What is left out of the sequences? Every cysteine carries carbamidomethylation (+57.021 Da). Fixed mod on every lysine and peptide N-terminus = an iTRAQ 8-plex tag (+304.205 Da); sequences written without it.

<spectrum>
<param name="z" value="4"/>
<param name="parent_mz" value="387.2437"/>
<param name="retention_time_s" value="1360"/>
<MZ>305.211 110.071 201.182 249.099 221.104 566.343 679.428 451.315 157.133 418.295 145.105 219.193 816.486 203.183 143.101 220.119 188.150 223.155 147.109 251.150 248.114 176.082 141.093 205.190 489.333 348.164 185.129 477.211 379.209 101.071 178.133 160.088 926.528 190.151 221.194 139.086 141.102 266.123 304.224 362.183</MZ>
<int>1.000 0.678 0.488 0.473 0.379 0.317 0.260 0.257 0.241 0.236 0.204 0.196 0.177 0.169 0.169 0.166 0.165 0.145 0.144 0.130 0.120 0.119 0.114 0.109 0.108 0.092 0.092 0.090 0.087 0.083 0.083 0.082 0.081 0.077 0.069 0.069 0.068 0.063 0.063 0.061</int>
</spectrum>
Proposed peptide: IAIQHLDK [99%]
Modifications: only the fixed ones; Molecular formula: C56[13C]14H120N18[15N]2O18; Matched intensity: 43%; Backbone bonds with an ion: 6 of 7; Precursor neutral mass: 1544.946 Da; Order not fixed by the main ion series: I3-Q4
Assignments:
  101.071 Imm-Q
  110.071 Imm-H
  305.211 tag ion
  379.209 int. IQH
  418.295 b1
  451.315 y1
  489.333 b2
  566.343 y2
  679.428 y3
  816.486 y4
  926.528 y5-H2O

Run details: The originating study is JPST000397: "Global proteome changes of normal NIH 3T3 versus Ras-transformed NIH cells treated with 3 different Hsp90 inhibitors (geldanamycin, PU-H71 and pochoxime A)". The sample was prepared from Mus musculus. Recorded for this sample: material: cultured fibroblast cells; time: 24 h treatment; medium: DMEM with 10% fetal bovine serum; mixed in run: normal NIH-3T3 and Ras-transformed NIH-3T3 cells treated with vehicle (DMSO), geldanamycin, PU-H71 or pochoxime A. Cleavage enzyme: trypsin. Tandem mass spectra were obtained on TripleTOF 5600.